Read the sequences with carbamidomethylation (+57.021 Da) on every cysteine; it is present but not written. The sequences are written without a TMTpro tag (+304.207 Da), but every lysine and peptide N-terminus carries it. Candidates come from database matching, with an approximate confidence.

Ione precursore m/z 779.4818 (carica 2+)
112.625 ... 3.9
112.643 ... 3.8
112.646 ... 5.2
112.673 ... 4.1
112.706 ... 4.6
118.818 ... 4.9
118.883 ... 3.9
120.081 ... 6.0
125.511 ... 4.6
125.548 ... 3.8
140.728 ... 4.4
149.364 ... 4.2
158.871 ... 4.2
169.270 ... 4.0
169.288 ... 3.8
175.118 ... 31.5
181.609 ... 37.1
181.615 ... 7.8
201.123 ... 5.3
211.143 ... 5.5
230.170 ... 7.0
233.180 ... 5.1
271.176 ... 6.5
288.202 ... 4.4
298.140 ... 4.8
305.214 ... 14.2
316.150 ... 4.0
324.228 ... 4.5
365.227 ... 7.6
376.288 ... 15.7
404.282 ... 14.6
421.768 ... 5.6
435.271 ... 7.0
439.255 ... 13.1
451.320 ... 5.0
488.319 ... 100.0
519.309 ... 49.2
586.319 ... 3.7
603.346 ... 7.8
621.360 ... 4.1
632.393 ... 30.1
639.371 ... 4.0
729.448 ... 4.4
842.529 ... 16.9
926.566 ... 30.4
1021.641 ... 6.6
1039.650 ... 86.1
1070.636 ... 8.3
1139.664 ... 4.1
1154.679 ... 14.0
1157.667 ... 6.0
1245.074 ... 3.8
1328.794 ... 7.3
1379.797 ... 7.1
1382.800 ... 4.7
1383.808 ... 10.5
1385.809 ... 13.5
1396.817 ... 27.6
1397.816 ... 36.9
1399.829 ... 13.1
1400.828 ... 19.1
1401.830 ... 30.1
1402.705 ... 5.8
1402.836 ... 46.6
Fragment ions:
175.118 y1 +R
288.202 y2 +I
488.319 y4 +SL
603.346 y5 +D
926.566 y8 +PLI
1039.650 y9 +L
1154.679 y10 +D
404.282 b1 +V
519.309 b2 +D
632.393 b3 +L
729.448 b4 +P
842.529 b5 +L
1070.636 b7 +ID
1157.667 b8 +S
271.176 y2-NH3
586.319 y5-NH3
1021.641 y9-H2O
1139.664 b8-H2O
376.288 a1
201.123 int(SL)
211.143 int(LP)
298.140 int(IDS-H2O)
316.150 int(IDS)
324.228 int(LPL)
439.255 int(DLPL)
639.371 int(PLIDSL)
305.214 cleaved tag
Proposed sequence: VDLPLIDSLIR (confidence 99%)
Modifications: only the fixed ones | Molecular formula: C65[13C]7H125N15[15N]2O20 | Precursor mass error: +1.8 ppm | Intensity explained: 57% | Cleavages seen: 10 of 10 | Species: Homo sapiens

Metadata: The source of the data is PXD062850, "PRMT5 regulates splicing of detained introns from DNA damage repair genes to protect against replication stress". Sample species: Homo sapiens. The sample: material: Merkel cell carcinoma cells. The proteins had been digested by trypsin. MS instrument: Orbitrap Eclipse | fragmentation: HCD.